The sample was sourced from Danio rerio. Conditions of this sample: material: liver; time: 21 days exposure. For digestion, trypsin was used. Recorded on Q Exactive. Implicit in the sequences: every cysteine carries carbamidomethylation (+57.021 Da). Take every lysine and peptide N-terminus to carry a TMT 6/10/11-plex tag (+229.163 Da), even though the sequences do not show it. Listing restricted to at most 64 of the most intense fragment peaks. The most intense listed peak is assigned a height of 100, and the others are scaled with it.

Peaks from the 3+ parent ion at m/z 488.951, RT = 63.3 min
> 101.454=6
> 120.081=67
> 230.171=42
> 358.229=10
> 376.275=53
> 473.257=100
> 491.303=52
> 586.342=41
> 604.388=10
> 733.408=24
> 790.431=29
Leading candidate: QDLFGALDK
Certainty: very strong
Mods: only the fixed ones
Elemental formula: C61[13C]8H111N13[15N]2O19
Monoisotopic mass: 1463.8390 Da
Matched intensity: 99%
Bond coverage: 8 of 8
Protein: Hydroxyacyl-coenzyme A dehydrogenase, mitochondrial (hadh, Q6DI22)
Position in protein: 123-131
Protein's organism: Danio rerio
Precursor neutral mass: 1463.831 Da
Peak identities:
m/z 120.081: immonium F
m/z 230.171: whole tag
m/z 358.229: b1
m/z 376.275: y1
m/z 473.257: b2
m/z 491.303: y2
m/z 586.342: b3
m/z 604.388: y3
m/z 733.408: b4
m/z 790.431: b5